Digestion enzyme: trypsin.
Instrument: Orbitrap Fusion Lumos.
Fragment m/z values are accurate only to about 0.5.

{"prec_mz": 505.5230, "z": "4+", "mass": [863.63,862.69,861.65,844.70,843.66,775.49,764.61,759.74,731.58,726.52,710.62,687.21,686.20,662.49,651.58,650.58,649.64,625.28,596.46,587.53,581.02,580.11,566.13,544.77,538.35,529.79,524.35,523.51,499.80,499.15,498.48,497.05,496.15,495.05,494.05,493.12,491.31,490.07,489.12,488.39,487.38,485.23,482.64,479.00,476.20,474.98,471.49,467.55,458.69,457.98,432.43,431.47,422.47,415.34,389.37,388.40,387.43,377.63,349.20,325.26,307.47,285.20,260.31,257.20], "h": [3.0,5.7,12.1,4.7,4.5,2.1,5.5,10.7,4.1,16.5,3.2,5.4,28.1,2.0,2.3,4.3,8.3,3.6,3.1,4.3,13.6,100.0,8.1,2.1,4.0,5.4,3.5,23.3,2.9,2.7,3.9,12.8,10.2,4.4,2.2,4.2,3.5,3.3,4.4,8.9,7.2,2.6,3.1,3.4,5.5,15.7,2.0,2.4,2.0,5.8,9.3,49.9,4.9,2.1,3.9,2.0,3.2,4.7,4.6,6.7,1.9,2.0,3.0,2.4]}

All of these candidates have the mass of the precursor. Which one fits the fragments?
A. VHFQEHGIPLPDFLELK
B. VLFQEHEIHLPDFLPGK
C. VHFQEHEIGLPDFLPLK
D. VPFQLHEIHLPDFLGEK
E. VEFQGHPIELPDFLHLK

VHFQEHGIPLPDFLELK (A). Matched b and y ion counts: 18 for A, 7 for B, 7 for C, 6 for D and 6 for E.

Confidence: 99%
Peak assignments: y2+ at 260.31 | y3+ at 389.37 | y7++ at 431.47 | b8++ at 474.98 | b9++ at 523.51 | b10++ at 580.11 | y5+ at 649.64 | y5+ isotope at 650.58 | b12++ at 686.20 | b13++ at 759.74 | y6+ at 764.61 | y7+ at 861.65 | y7+ isotope at 862.69